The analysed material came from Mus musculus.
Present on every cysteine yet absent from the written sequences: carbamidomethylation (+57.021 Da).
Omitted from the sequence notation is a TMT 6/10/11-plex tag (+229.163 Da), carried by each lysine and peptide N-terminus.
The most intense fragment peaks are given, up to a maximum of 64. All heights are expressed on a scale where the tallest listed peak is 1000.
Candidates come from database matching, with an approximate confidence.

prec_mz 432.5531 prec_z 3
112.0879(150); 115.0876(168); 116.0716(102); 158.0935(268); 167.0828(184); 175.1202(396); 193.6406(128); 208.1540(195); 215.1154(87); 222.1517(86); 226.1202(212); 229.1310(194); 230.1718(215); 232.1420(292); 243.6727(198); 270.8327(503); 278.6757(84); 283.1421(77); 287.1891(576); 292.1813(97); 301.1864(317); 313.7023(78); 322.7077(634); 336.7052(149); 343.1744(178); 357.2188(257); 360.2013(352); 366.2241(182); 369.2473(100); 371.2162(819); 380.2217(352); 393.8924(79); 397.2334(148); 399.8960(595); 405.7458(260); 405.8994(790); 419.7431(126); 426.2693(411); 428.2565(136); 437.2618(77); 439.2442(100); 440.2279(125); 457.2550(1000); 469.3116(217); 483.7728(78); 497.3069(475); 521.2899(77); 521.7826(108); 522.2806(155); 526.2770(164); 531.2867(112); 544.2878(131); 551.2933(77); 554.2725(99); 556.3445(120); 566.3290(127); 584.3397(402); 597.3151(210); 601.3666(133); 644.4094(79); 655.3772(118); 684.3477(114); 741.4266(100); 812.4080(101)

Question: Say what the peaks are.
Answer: y(4) 457.2550, b(6)-H3PO4++ 371.2162, prec-H3PO4+++ 399.8960, b(3)-NH3 497.3069, b(2)-NH3 426.2693, b(4)-NH3 584.3397, y(1) 175.1202, y(3) 360.2013, b(4)++ 301.1864, y(2) 232.1420, y(1)-NH3 158.0935, whole tag 230.1718, PQ internal 226.1202, y(6)-H3PO4 597.3151, y(4)++ 229.1310, y(3)-NH3 343.1744, y(5)-H3PO4 526.2770, R-NH3 immonium 112.0879, b(5)++ 336.7052, b(4) 601.3666, b(1)++ 193.6406, b(7)-H3PO4++ 419.7431, y(4)-NH3 440.2279, b(5)-NH3 655.3772, y(7)-H3PO4 684.3477, y(9)-H3PO4 812.4080, b(6)-H3PO4 741.4266, y(4)-H2O 439.2442, b(4)-H2O++ 292.1813, y(2)-NH3 215.1154, b(2)++ 222.1517, b(8)-H3PO4++ 483.7728, PQG internal 283.1421

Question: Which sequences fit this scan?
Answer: RGASAS[+79.9663]PQGR
ID confidence: 99%

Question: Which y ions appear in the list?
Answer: y1, y2, y3 and y4.

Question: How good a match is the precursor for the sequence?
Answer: Theoretical m/z 432.5521; mass error +2.2 ppm.

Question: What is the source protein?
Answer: Serine/arginine repetitive matrix protein 1 (Srrm1, Q52KI8), residues 720 to 729.